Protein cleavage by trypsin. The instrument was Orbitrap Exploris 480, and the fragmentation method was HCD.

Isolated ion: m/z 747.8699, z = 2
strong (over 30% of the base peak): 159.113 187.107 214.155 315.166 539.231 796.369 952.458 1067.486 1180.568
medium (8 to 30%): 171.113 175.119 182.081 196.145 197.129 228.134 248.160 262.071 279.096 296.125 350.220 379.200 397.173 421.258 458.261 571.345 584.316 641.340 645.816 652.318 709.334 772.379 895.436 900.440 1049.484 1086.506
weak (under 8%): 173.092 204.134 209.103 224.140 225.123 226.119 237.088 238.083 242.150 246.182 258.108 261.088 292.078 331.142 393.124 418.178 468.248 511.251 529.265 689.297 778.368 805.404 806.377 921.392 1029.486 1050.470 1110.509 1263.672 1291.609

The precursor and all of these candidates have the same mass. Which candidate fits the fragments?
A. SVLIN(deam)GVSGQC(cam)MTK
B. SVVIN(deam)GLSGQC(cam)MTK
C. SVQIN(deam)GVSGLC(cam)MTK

Option C.

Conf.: almost certain
Fragment annotation: 248.16 y2; 379.20 y3; 539.23 y4; 652.32 y5; 709.33 y6; 796.37 y7; 895.44 y8; 952.46 y9; 1067.49 y10; 1180.57 y11; 187.11 b2; 315.17 b3; 1291.61 y12-NH3; 645.82 y12-H2O++; 159.11 a2; 171.11 internal-GL; 214.16 internal-QI-CO; 228.13 internal-VQ; 242.15 internal-QI; 292.08 internal-C(cam)M; 331.14 internal-GLC(cam); 393.12 internal-C(cam)MT; 418.18 internal-SGLC(cam)